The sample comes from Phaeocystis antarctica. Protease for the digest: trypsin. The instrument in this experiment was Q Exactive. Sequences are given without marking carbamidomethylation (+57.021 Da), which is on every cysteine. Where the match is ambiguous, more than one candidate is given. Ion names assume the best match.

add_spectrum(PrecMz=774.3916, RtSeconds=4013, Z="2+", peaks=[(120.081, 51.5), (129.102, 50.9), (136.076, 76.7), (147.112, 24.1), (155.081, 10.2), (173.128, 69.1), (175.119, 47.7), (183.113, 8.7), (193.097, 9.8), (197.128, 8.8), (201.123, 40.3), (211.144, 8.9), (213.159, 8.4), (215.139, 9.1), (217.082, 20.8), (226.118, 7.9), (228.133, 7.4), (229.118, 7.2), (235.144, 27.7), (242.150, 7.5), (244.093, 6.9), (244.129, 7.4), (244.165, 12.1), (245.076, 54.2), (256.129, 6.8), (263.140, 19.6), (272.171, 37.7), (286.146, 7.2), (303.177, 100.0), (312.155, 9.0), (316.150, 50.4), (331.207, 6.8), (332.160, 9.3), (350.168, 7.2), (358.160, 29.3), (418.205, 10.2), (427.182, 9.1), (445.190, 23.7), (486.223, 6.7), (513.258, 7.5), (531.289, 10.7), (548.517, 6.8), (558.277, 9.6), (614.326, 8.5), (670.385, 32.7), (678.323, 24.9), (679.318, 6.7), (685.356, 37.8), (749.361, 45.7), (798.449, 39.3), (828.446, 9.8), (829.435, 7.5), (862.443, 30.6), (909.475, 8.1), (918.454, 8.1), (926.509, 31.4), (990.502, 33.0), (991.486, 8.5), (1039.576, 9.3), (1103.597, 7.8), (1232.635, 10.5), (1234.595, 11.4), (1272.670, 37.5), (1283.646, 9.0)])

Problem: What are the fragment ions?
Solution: 175.12 y1 +R | 303.18 y2 +Q | 418.21 y3 +D | 531.29 y4 +L | 678.32 y5 +M(+15.99) | 749.36 y6 +A | 862.44 y7 +L | 990.50 y8 +Q | 1232.64 y10 +EL | 201.12 b2 +SL | 316.15 b3 +D | 445.19 b4 +E | 558.28 b5 +L | 614.33 y5-CH4SO | 798.45 y7-CH4SO | 926.51 y8-CH4SO | 183.11 b2-H2O | 427.18 b4-H2O | 173.13 a2 | 332.16 internal-LAM(+15.99) | 358.16 internal-LDE

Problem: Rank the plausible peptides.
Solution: SLDELQLAM(+15.99)LDQR
Confidence in the match: 99%
Not ruled out: none close

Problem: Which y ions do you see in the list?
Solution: y1, y2, y3, y4, y5, y6, y7, y8 and y10.

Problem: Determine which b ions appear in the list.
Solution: b2, b3, b4 and b5.

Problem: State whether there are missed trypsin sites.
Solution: None present.